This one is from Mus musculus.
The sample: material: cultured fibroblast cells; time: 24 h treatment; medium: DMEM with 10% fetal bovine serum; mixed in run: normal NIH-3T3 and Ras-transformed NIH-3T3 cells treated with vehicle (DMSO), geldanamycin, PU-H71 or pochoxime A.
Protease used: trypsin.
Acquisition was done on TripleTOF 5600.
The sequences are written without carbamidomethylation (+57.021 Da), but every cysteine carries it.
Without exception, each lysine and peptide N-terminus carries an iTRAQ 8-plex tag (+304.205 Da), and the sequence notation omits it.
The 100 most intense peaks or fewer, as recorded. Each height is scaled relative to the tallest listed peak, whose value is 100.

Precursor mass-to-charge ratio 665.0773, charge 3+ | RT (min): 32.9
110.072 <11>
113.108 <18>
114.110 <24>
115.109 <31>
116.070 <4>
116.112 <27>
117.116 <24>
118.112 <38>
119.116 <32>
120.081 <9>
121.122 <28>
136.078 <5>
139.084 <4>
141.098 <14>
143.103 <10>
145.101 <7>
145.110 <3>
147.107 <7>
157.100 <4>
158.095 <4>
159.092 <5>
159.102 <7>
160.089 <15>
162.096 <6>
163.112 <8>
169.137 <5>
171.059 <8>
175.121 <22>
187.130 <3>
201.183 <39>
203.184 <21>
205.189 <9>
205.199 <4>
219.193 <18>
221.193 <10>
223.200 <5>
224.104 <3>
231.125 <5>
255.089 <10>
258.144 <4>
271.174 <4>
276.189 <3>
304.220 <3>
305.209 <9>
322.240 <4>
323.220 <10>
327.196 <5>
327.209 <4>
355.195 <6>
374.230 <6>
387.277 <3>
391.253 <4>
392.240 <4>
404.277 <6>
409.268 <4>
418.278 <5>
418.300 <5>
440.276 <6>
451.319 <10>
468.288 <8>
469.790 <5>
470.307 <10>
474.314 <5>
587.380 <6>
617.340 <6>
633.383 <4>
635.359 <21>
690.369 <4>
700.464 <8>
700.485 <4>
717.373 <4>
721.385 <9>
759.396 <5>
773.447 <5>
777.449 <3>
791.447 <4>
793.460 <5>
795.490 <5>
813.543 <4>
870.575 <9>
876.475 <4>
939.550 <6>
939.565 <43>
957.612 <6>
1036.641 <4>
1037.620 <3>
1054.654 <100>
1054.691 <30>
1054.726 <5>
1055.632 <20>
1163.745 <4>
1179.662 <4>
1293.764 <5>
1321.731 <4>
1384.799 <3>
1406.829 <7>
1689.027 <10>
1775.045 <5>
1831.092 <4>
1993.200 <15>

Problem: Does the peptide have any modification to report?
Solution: Modifications to report: none.

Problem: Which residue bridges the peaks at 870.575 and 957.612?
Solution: The step is 87.037; serine (S) has residue mass 87.032 and matches it.

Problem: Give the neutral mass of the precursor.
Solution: 1992.210 Da, found by subtracting 1.00728 from the m/z and multiplying the difference by 3.

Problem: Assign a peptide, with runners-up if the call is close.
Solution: SKDPSGLLISVIR (confidence 0.99)

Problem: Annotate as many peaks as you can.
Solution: reporter ion = 113.11, reporter ion = 114.11, reporter ion = 115.11, reporter ion = 116.11, reporter ion = 117.12, reporter ion = 118.11, reporter ion = 119.12, reporter ion = 121.12, y1-17 = 158.10, y1 = 175.12, int(SGL) = 258.14, y2-17 = 271.17, whole tag = 305.21, int(PSGL) = 355.20, y3 = 387.28, b1 = 392.24, y9-18(2+) = 470.31, y5 = 587.38, y6 = 700.46, y7 = 813.54, y8 = 870.58, b3 = 939.57, y9 = 957.61, b4 = 1036.64, y10-17 = 1037.62, y10 = 1054.65, b7 = 1293.76, b8 = 1406.83, b11-17 = 1689.03, p = 1993.20

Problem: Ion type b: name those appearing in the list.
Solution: b1, b3, b4, b7 and b8.